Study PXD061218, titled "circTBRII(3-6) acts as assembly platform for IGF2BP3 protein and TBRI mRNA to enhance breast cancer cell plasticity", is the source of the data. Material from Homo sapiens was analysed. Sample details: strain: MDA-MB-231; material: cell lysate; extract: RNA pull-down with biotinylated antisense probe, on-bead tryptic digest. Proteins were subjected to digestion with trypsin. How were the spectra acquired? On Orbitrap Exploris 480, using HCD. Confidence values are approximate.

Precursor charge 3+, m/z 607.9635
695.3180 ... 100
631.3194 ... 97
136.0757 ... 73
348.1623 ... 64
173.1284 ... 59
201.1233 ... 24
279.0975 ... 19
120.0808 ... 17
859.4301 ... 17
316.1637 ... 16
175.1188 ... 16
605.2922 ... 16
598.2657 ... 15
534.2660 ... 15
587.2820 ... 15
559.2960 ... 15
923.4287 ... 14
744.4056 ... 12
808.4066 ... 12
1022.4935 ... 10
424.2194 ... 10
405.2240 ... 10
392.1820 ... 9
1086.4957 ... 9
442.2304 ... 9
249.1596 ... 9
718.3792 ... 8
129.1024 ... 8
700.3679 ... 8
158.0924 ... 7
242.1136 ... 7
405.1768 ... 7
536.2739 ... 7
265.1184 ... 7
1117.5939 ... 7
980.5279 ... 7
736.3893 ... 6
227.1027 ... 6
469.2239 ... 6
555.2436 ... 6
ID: SLGTTYIYDIPEM(ox)FR [0.99]
Monoisotopic mass: 1820.8655 Da; Precursor mass error: +1.7 ppm; Bond coverage: 8 of 14; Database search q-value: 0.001; Source protein: Acetyl-CoA carboxylase 1 (ACACA, Q13085); Location: 1592-1606; Organism: Homo sapiens; Measured neutral mass: 1820.869 Da; Stretches of unproven order: S1-L2, G3-I7, M13-F14
Annotated peaks: y5 695.3180 | y5-CH4SO 631.3194 | Imm-Y 136.0757 | y5^2 348.1623 | a2 173.1284 | b2 201.1233 | int YD 279.0975 | Imm-F 120.0808 | y7-CH4SO 859.4301 | y5-CH4SO^2 316.1637 | y1 175.1188 | b6-H2O 605.2922 | y4 598.2657 | y4-CH4SO 534.2660 | y7 923.4287 | y6-CH4SO 744.4056 | y6 808.4066 | y8-CH4SO 1022.4935 | y3-CH4SO 405.2240 | int IYD 392.1820 | y8 1086.4957 | b5-H2O 442.2304 | b7-H2O 718.3792 | y1-NH3 158.0924 | int TY 265.1184 | b7 736.3893 | int PE 227.1027 | y3 469.2239 | int YIYD 555.2436